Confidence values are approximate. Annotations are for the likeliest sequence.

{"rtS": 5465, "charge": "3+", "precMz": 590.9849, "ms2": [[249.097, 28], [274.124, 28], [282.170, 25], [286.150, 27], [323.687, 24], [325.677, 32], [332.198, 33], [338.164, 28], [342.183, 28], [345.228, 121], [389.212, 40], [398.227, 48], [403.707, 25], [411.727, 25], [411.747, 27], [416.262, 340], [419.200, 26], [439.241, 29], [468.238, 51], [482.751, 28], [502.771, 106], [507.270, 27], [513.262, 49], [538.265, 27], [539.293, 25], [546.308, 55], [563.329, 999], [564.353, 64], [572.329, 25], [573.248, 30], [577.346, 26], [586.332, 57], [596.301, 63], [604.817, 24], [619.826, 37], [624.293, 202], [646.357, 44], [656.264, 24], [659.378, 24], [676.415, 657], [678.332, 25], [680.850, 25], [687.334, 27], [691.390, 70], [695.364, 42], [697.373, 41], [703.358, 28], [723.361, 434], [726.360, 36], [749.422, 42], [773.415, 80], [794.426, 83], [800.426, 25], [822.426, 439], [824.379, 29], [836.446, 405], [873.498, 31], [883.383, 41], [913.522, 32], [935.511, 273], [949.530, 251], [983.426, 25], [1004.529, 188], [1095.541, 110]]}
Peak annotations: y3 at 345.228, y4 at 416.262, y5 at 563.329, y5(2+) at 282.170, y6 at 676.415, y7 at 836.446, y8 at 949.530, b5 at 624.293, b6 at 723.361, b7 at 822.426, b8 at 935.511, b9 at 1095.541, b10(2+) at 604.817, y5-NH3 at 546.308, b10-NH3(2+) at 596.301, a6 at 695.364, internal-LC[Carbamidomethyl] at 274.124, internal-LFA at 332.198
Rank 1: MNLHQVVLC[Carbamidomethyl]LFALGR 65%; MNLHQVVLC[Carbamidomethyl]IFALGR 25%
I/L variants: identical fragment masses.

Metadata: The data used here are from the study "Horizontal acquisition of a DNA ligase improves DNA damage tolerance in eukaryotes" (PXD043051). Taxonomy: Adineta vaga. Sample details: material: whole animal soluble protein extract. Protease used: trypsin. The instrument was timsTOF Pro.